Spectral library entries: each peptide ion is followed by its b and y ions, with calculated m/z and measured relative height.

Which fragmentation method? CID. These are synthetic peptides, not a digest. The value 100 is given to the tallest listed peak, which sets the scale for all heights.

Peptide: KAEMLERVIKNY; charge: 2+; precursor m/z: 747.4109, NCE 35
'296.124' '9' y2+
'329.182' '4' b3+
'424.219' '20' y3+
'429.729' '3' b7++
'460.222' '3' b4+
'461.261' '1' y7++
'479.263' '6' b8++
'535.805' '25' b9++
'537.303' '7' y4+
'573.307' '6' b5+
'583.324' '5' y9++
'599.852' '100' b10++
'636.372' '3' y5+
'647.845' '55' y10++
'656.874' '34' b11++
'683.363' '24' y11++
'702.349' '10' b6+
'792.473' '18' y6+
'858.450' '9' b7+
'921.515' '18' y7+
'957.519' '22' b8+
'1034.599' '16' y8+
'1070.603' '78' b9+
'1165.640' '14' y9+
'1198.698' '23' b10+
'1294.682' '9' y10+
'1312.741' '1' b11+
'1365.719' '9' y11+

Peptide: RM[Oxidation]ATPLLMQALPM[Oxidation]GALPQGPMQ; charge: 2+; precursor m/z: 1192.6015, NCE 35
'375.170' '1' y3+
'375.181' '1' b3+
'432.191' '5' y4+
'476.229' '5' b4+
'560.250' '1' y5+
'573.281' '1' b5+
'621.839' '1' b11++
'657.302' '74' y6+
'670.365' '1' b12++
'686.365' '4' b6+
'770.387' '12' y7+
'772.393' '2' b14++
'799.449' '8' b7+
'807.912' '1' b15++
'841.424' '1' y8+
'864.454' '2' b16++
'898.445' '5' y9+
'912.980' '1' b17++
'930.490' '10' b8+
'977.010' '7' b18++
'1005.520' '8' b19++
'1045.480' '3' y10+
'1054.047' '2' b20++
'1058.549' '7' b9+
'1119.567' '11' b21++
'1129.586' '16' b10+
'1142.533' '96' y11+
'1242.670' '100' b11+
'1255.617' '10' y12+
'1326.654' '5' y13+
'1339.723' '1' b12+
'1454.713' '5' y14+
'1486.758' '6' b13+
'1543.779' '3' b14+
'1585.754' '6' y15+
'1614.816' '15' b15+
'1698.838' '3' y16+
'1727.901' '99' b16+
'1811.922' '1' y17+
'1824.953' '1' b17+
'1908.974' '5' y18+
'1953.012' '6' b18+

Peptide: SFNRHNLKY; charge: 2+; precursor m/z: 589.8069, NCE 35
'182.081' '10' y1+
'235.108' '1' b2+
'253.130' '1' b4++
'269.155' '1' y4++
'310.176' '19' y2+
'337.685' '1' y5++
'349.151' '1' b3+
'378.680' '1' b6++
'415.735' '1' y6++
'423.260' '6' y3+
'435.222' '9' b7++
'472.757' '7' y7++
'499.270' '100' b8++
'505.252' '1' b4+
'537.303' '3' y4+
'546.291' '1' y8++
'642.311' '2' b5+
'674.362' '1' y5+
'756.354' '13' b6+
'830.463' '1' y6+
'869.438' '37' b7+
'944.506' '1' y7+
'997.533' '28' b8+
'1091.574' '1' y8+

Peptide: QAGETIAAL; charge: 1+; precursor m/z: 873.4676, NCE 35
'257.124' '1' b3+
'274.176' '1' y3+
'386.167' '7' b4+
'387.260' '2' y4+
'487.215' '7' b5+
'488.308' '7' y5+
'600.299' '56' b6+
'617.350' '2' y6+
'671.336' '74' b7+
'674.372' '8' y7+
'742.373' '100' b8+
'745.409' '1' y8+

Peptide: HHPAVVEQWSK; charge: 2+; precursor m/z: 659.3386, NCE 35
'234.145' '1' y2+
'275.125' '31' b2+
'321.180' '1' b6++
'339.166' '1' y5++
'372.178' '1' b3+
'388.701' '1' y6++
'420.224' '1' y3+
'443.215' '1' b4+
'449.730' '1' b8++
'473.753' '1' y8++
'522.280' '2' y9++
'542.283' '2' b5+
'548.283' '2' y4+
'586.286' '1' b10++
'590.809' '28' y10++
'641.352' '32' b6+
'677.325' '1' y5+
'770.394' '4' b7+
'776.394' '2' y6+
'875.462' '2' y7+
'898.453' '2' b8+
'946.499' '3' y8+
'1043.552' '100' y9+
'1084.532' '2' b9+
'1171.564' '1' b10+
'1180.611' '1' y10+